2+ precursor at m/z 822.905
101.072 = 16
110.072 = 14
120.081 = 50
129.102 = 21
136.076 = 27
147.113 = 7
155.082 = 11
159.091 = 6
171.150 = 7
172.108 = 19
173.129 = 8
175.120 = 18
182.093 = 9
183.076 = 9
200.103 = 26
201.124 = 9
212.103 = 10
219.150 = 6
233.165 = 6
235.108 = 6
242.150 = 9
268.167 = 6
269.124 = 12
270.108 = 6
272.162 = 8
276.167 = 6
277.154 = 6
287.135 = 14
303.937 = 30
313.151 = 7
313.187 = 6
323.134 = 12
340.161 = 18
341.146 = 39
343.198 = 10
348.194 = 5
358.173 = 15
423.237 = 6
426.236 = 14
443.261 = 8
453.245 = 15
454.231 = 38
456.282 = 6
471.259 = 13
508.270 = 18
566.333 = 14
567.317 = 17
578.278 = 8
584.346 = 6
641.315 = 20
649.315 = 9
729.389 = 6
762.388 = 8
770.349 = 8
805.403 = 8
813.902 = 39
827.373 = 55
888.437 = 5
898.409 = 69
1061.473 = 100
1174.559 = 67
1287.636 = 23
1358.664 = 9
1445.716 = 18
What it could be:
#1 QASALLYAGESMFTR (firm)
Modifications: none
Share of listed intensity explained: 77%
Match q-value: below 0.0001
Protein match: Epididymis-specific alpha-mannosidase (Man2b2, O54782)
Location: 374-388
Measured neutral mass: 1643.795 Da
Stretches of unproven order: Q1-A2, S11-M12
Fragment matches:
  101.072 a1
  120.081 imm F
  136.076 imm Y
  172.108 a2
  175.120 y1
  182.093 b2-H2O
  183.076 b2-NH3
  200.103 b2
  235.108 int. YA
  269.124 b3-H2O
  270.108 b3-NH3
  272.162 int. SAL
  276.167 y2
  277.154 int. LY
  287.135 b3
  340.161 b4-H2O
  341.146 b4-NH3
  343.198 int. ASAL
  348.194 int. LYA
  358.173 b4
  423.237 y3
  443.261 a5
  453.245 b5-H2O
  454.231 b5-NH3
  471.259 b5
  566.333 b6-H2O
  567.317 b6-NH3
  584.346 b6
  641.315 y5
  729.389 b7-H2O
  770.349 y6
  813.902 precursor-H2O++
  827.373 y7
  898.409 y8
  1061.473 y9
  1174.559 y10
  1287.636 y11
  1358.664 y12
  1445.716 y13

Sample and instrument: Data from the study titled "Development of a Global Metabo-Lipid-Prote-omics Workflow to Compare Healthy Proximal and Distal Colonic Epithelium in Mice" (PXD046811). The sample was taken from Mus musculus. Recorded for this sample: genotype: wild type; health: healthy. Protease used: trypsin. The spectra come from Q Exactive HF-X, and fragmentation was by HCD.